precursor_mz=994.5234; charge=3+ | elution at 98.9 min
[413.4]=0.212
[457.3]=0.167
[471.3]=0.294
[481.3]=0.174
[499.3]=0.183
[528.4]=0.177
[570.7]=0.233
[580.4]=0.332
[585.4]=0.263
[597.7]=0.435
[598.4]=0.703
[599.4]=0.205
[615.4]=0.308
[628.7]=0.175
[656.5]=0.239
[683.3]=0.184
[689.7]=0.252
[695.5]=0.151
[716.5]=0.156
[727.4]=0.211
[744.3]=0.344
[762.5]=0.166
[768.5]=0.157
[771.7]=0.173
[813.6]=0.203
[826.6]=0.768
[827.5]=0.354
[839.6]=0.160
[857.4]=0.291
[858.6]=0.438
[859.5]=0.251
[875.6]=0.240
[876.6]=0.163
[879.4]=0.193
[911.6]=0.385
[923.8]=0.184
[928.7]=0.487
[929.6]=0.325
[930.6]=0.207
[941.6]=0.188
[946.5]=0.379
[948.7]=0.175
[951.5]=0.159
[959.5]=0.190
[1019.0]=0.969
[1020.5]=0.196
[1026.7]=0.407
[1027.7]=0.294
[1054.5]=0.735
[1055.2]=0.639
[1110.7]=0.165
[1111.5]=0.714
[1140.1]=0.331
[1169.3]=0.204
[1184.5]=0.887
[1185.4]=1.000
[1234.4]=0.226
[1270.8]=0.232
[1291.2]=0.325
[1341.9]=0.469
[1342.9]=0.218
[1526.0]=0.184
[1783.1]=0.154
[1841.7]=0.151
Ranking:
1. AGSADNVFLAPVGVSAALAMLSLGLAGDTHR, 99%
PTMs: none
Calculated mass: 2980.5440 Da
Matched intensity: 42%
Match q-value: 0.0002
From protein: Serpin family D member 1 (SERPIND1, A0AC11CQF9)
Residues: 143-173
Precursor neutral mass: 2980.548 Da
Matched peaks: y3 413.4; y4 528.4; y5 585.4; y6 656.5; y8 826.6; y10 1026.7; y11^2 570.7; y13 1341.9; y15 1526.0; y18 1783.1; y21^2 1019.0; y22^2 1054.5; y23^2 1110.7; y24^2 1184.5; b7 615.4; b8 762.5; b9 875.6; b10 946.5; b6-NH3 499.3; y12 or a14 1270.8; y8+i 827.5; b9+i 876.6; y10+i 1027.7; y13+i 1342.9

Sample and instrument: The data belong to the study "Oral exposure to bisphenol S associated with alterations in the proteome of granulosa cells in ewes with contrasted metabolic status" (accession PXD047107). Sample organism: Ovis aries. Sample details: strain: Ile-de-France; material: granulosa cells from preovulatory follicles; fraction: gel band 1. The protease used was trypsin. Spectra were acquired on LTQ Orbitrap Velos. Low-resolution MS/MS; allow 0.5 m/z on fragment masses.